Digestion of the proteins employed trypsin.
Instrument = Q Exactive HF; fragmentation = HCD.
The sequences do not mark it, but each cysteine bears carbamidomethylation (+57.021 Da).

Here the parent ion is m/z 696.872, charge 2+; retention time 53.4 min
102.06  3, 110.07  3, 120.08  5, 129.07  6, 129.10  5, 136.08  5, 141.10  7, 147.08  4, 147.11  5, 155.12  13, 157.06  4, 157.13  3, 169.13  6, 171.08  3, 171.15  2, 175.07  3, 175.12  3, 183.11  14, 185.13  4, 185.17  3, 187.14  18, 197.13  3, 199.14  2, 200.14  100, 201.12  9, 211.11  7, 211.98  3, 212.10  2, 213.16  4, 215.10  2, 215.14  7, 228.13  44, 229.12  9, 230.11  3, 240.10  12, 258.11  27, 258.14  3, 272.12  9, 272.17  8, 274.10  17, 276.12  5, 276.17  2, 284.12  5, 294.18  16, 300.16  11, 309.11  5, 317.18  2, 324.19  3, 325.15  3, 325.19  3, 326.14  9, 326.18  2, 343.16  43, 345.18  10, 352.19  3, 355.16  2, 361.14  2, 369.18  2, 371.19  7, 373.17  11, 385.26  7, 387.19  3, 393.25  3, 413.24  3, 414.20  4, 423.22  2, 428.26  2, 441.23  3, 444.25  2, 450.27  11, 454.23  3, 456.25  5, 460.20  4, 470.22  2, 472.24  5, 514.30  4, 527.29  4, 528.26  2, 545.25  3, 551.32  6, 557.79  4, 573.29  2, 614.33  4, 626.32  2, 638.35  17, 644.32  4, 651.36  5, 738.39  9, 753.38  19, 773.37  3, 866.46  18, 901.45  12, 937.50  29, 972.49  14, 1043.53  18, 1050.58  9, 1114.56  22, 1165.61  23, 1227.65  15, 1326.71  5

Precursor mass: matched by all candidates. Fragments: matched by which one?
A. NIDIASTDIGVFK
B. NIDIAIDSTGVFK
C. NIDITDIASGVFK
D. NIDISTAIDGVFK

Candidate B.

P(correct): 99%
Identified fragments: 120.08 F immonium, 129.10 y1-H2O, 147.11 y1, 157.13 internal IA-CO, 185.13 internal IA, 200.14 a2, 201.12 internal ID-CO, 211.11 b2-NH3, 228.13 b2, 229.12 internal ID, 258.14 internal TGV, 276.17 y2-H2O, 294.18 y2, 300.16 internal DIA, 325.15 b3-H2O, 326.14 b3-NH3, 343.16 b3, 345.18 internal STGV, 361.14 internal DSTG, 387.19 internal AIDS, 393.25 y3, 413.24 internal IDIA, 450.27 y4, 456.25 b4, 527.29 b5, 551.32 y5, 638.35 y6, 753.38 y7, 866.46 y8, 937.50 y9, 1050.58 y10, 1165.61 y11